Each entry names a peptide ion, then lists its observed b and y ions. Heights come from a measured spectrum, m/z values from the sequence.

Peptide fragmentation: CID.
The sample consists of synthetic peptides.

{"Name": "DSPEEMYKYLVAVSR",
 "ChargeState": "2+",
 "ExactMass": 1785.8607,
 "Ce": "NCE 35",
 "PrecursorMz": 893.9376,
 "mass_to_charge": [836.4242,792.9081,807.4723,1098.6306,935.5673,1229.6711,644.4090,679.8605,432.2565,531.3250,852.3080,1358.7137,1143.4663,689.2447,744.3818,1355.6188,615.3392,1256.5504,558.2042,361.2194,1487.7562,763.3658,1525.7244,1426.6559,980.4030,1584.8091,262.1510,628.7788,429.1616,713.8316,1612.7563,468.2873,549.8190,572.2368,678.3130,404.2398,300.1190],
 "relInt": [100,70,34,24,20,15,14,14,8,7,5,5,5,4,4,4,3,3,2,2,2,2,1,1,1,1,1,1,1,1,1,1,1,1,1,1,1],
 "ann": ["y14²⁺","y13²⁺","y7","y9","y8","y10","y6","y11²⁺","y4","y5","b7","y11","b9","b6","y12²⁺","b11","y10²⁺","b10","b5","y3","y12","b13²⁺","b13","b12","b8","y13","y2","b10²⁺","b4","b12²⁺","b14","y8²⁺","y9²⁺","b9²⁺","b11²⁺","y7²⁺","b3"]}

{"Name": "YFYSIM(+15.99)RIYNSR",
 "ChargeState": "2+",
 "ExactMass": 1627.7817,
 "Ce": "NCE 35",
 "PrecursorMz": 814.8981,
 "mass_to_charge": [652.3413,539.2573,311.1390,1090.5391,1454.6772,684.3263,561.2344,376.1939,1253.6023,627.3048,474.2024,727.8423,733.3665,977.4550,578.3006,808.4424,1068.5619,404.7249,955.4778,545.7731,674.3184,1367.6453,489.2311,478.2426,262.1510,1155.5939,1318.6572,1465.7256,821.3538],
 "relInt": [100,77,49,45,40,38,35,30,29,27,26,23,21,20,19,18,18,17,14,14,14,14,11,10,9,4,3,1,1],
 "ann": ["y5","y4","b2","b8","b11","b10²⁺","b4","y3","b9","b9²⁺","b3","b11²⁺","y11²⁺","b7","y9²⁺","y6","y8","y6²⁺","y7","b8²⁺","b5","b10","b7²⁺","y7²⁺","y2","y9","y10","y11","b6"]}

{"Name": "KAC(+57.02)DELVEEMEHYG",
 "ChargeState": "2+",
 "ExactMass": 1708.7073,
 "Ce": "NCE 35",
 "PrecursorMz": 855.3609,
 "mass_to_charge": [736.3132,817.8449,1334.5603,816.3920,894.3298,993.3982,1074.4772,1235.5249,945.4346,765.2872,475.1969,1205.5177,636.2446,376.1616,1106.4823,717.3236,1581.6196,1510.5825,791.3134,1350.5519,505.2041,604.2396,1471.6191,537.7422,618.2661,360.1700,667.7838,603.2625,473.2209,239.1026,497.2028],
 "relInt": [100,78,46,24,23,17,17,15,13,13,12,12,12,12,10,10,8,6,5,5,3,3,3,1,1,1,1,1,1,1,1],
 "ann": ["b12²⁺","b13²⁺","b11","b7","y7","y8","b9","y10","b8","y6","b4","b10","y5","y3","y9","b6","y13","y12","y13²⁺","y11","y4","b5","b12","b9²⁺","y10²⁺","b3","b11²⁺","b10²⁺","b8²⁺","y2","y8²⁺"]}

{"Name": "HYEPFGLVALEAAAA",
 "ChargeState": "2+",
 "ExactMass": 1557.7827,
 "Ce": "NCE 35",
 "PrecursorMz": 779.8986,
 "mass_to_charge": [735.3748,699.8563,664.3377,943.4672,1127.5884,844.3988,628.8192,715.3985,616.3301,1014.5043,1256.6310,1129.6252,527.2249,432.2089,564.2979,1327.6681,545.2930,674.2933,430.1721,731.3148,1258.6677,885.5040,303.1663,507.7558,1398.7052,828.4825,472.2372,1032.5724,301.1295,232.1292,1421.7311],
 "relInt": [100,53,13,6,4,4,4,4,3,3,2,2,2,2,1,1,1,1,1,1,1,1,1,1,1,1,1,1,1,1,1],
 "ann": ["b14²⁺","b13²⁺","b12²⁺","b8","b10","b7","b11²⁺","y8","y7","b9","b11","y12","b4","y5","b10²⁺","b12","y6","b5","b3","b6","y13","y10","y4","b9²⁺","b13","y9","b8²⁺","y11","b2","y3","y14"]}

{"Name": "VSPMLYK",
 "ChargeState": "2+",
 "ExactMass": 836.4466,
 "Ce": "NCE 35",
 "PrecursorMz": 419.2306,
 "mass_to_charge": [651.3535,326.1804,187.1077,738.3855,284.1605,691.3484,369.6964,147.1128,528.2850,310.1761,554.3007,423.2602],
 "relInt": [100,71,30,7,3,2,2,1,1,1,1,1],
 "ann": ["y5","y5²⁺","b2","y6","b3","b6","y6²⁺","y1","b5","y2","y4","y3"]}